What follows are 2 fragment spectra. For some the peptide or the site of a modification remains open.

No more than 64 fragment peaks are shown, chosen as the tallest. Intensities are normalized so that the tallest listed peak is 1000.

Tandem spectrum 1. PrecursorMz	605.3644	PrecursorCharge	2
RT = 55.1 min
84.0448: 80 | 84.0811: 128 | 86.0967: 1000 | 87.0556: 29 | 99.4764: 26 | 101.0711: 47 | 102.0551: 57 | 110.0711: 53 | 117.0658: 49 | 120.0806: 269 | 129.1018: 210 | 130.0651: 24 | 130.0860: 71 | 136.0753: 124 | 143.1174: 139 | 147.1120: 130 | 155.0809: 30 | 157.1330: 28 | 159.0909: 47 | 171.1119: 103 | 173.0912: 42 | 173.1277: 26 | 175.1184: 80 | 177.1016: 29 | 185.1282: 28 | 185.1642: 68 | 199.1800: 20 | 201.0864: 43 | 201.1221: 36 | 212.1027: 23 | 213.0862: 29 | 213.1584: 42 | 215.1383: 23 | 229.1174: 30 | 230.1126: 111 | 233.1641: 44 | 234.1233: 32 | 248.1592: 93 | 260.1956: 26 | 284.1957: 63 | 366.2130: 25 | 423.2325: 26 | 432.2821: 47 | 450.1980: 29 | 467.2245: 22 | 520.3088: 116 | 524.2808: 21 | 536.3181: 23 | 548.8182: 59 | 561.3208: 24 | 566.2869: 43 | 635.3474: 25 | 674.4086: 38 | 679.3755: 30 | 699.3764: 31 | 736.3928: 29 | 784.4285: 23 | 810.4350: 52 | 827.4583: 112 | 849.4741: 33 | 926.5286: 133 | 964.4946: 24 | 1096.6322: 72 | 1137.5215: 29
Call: IGLVH[Oxidation]LEAITK - strong
Modifications: oxidation on H5 | Calculated monoisotopic mass: 1208.7129 Da | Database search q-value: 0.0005 | Residues whose order the peaks leave open: none
Labelled peaks:
- imm. L/I, 86.10
- y1-H2O, 129.10
- a2, 143.12
- y8, 926.53
- y1, 147.11
- imm. K-NH3, 84.08
- y9++, 520.31
- y7, 827.46
- b2, 171.11
- y2, 248.16
- imm. E-H2O, 84.04
- y10, 1096.63
- y1-NH3, 130.09
- internal LV-CO, 185.16
- b3, 284.20
- y10++, 548.82
- imm. E, 102.06
- imm. H, 110.07
- y7-NH3, 810.44
- y4, 432.28
- internal EA, 201.09
- internal LV, 213.16
- internal EA-CO, 173.09
- y6, 674.41
- b8, 849.47
- internal AI-CO, 157.13
- internal AI, 185.13
- internal GLVH[Oxidation], 423.23
- internal LVH[Oxidation], 366.21
- y5, 561.32
- b5, 536.32
- internal IT, 215.14
- internal H[Oxidation]LEA, 467.22

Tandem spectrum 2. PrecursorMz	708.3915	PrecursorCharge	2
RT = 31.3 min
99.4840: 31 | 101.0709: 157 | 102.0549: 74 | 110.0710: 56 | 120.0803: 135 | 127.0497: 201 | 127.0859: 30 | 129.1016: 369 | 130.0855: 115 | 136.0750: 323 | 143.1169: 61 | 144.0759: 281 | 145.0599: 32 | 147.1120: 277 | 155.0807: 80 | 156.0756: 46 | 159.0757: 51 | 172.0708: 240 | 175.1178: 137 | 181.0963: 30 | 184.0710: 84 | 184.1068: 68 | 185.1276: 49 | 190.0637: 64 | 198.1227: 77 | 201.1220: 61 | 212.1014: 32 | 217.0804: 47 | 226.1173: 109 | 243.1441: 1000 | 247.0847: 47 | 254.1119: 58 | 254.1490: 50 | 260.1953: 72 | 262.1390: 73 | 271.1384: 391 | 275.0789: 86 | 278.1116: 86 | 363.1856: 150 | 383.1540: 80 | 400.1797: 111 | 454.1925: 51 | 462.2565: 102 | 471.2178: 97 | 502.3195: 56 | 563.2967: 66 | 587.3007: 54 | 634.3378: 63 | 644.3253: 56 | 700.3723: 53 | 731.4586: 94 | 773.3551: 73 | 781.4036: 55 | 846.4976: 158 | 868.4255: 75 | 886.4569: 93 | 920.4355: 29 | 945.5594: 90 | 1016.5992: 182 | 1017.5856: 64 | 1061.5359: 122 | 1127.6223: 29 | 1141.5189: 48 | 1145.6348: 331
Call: [Carbamidomethyl]-NVEAVDTKEIIK - weak
Labelled peaks:
- a2, 243.14
- b2, 271.14
- y1-H2O, 129.10
- y10, 1145.63
- a1, 144.08
- y1, 147.11
- b1, 172.07
- y9, 1016.60
- y7, 846.50
- y1-NH3, 130.09
- b3, 400.18
- b4, 471.22
- y6, 731.46
- y8, 945.56
- b3-NH3, 383.15
- imm. E, 102.05
- y2, 260.20
- b2-NH3, 254.11
- y4, 502.32
- b4-NH3, 454.19
- internal DT, 217.08
- y10-H2O, 1127.62

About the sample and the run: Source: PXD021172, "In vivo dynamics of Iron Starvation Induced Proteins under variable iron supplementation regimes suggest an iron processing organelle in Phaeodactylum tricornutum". The sample material stems from Phaeodactylum tricornutum. The study follows the in vivo localisation of fluorescently tagged iron starvation induced proteins in the diatom Phaeodactylum tricornutum under different iron sources and iron status. A global proteomic analysis compared iron-deficient cells with iron-deficient cells exposed to the siderophore-analogue gallium-desferrichrome (Ga(III)-DFCH) to identify cellular responses to siderophores. Sample details: material: cells. The peptides come from proteins digested with trypsin. What were the spectra measured on? Q Exactive Plus.